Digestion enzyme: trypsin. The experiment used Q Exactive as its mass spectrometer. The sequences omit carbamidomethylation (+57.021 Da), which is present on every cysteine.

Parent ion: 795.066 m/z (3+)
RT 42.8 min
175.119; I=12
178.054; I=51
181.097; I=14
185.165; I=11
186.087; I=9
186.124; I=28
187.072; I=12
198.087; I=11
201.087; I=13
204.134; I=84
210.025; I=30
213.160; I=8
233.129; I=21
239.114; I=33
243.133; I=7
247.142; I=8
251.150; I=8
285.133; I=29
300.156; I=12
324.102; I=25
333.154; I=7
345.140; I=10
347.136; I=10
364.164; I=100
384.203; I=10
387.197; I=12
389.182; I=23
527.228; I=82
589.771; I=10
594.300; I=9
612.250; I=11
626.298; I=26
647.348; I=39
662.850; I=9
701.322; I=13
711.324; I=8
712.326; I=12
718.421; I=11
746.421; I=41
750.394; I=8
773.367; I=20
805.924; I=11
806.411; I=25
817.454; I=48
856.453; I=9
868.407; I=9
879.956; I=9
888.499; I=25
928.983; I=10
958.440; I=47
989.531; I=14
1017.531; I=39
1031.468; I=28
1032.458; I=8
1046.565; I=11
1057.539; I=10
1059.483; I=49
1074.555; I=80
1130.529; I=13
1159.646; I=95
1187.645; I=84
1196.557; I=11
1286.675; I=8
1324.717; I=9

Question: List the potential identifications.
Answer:
1. RTELFVAAEGIHTGQFVYCGK, very strong

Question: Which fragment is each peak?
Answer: 204.134 y2, 364.164 y3, 527.228 y4, 626.298 y5, 773.367 y6, 958.440 y8, 1059.483 y9, 1196.557 y10, 387.197 b3, 647.348 b5, 746.421 b6, 817.454 b7, 888.499 b8, 1017.531 b9, 1074.555 b10, 1187.645 b11, 1324.717 b12, 662.850 b12^2, 805.924 b15^2, 928.983 b17^2, 186.124 y2-H2O, 347.136 y3-NH3, 589.771 y10-H2O^2, 1057.539 b10-NH3, 718.421 a6, 1046.565 a10, 1159.646 a11, 186.087 int GQ, 187.072 int EG, 201.087 int AE, 239.114 int HT, 243.133 int EL, 247.142 int FV, 251.150 int IH, 300.156 int EGI, 324.102 int YC, 333.154 int GQF

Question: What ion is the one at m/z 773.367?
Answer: m/z 773.367 is identified as y6, representing the last 6 residues (FVYCGK), charge 1+.

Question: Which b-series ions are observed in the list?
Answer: b3, b5, b6, b7, b8, b9, b10, b11, b12, b15 and b17.